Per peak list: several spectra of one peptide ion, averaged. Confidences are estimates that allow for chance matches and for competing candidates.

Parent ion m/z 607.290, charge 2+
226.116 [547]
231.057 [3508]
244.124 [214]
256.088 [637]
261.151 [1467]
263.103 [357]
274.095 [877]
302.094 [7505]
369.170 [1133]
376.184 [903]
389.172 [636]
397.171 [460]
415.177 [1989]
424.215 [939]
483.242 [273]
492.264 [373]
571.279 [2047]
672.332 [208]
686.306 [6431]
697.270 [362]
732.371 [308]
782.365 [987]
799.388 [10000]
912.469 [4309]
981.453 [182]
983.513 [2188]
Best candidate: DDALLDFYNK
Match confidence: 0.99
Mods: none | Chemical formula: C55H80N12O19 | Calculated mass: 1212.5663 Da | Cleavages seen: 7 of 9 | Stretches of unproven order: N9-K10
Assignments: 799.39 -> y6; 302.09 -> b3; 686.31 -> y5; 912.47 -> y7; 231.06 -> b2; 983.51 -> y8; 571.28 -> y4; 415.18 -> b4; 261.15 -> y2; 782.37 -> y6-NH3; 424.22 -> y3; 376.18 -> int LDF; 274.10 -> a3; 397.17 -> b4-H2O; 492.26 -> y8++; 263.10 -> int DF; 244.12 -> y2-NH3

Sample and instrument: Sample: Zea mays. Fragmentation | CID.